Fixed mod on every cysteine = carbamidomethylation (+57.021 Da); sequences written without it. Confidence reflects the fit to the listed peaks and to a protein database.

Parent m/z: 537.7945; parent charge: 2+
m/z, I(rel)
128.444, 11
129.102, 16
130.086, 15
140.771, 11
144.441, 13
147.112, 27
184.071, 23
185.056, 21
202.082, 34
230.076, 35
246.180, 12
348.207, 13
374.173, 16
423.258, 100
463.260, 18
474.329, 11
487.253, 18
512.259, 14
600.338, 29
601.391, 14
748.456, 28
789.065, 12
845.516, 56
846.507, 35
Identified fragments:
  129.10 y1-H2O
  130.09 y1-NH3
  147.11 y1
  202.08 a2
  230.08 b2
  246.18 y2
  423.26 y7++
  487.25 int PFEL
  600.34 int PFELL
  601.39 y5
  748.46 y6
  845.52 y7
Proposed peptides:
1) NDPFELLVK	confident, 99%
Explained intensity: 66%
Backbone bonds with an ion: 5 of 8
Protein match: RTP1_C1 domain-containing protein (ekl-6, Q22528)
Precursor neutral mass: 1073.574 Da

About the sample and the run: The sample under study is from Caenorhabditis elegans. Sample details: material: embryos; treatment: heat stress (26 °C); extract: GFP-Trap immunoprecipitation. Cleaved with trypsin. Acquisition: HCD on Orbitrap Exploris 480.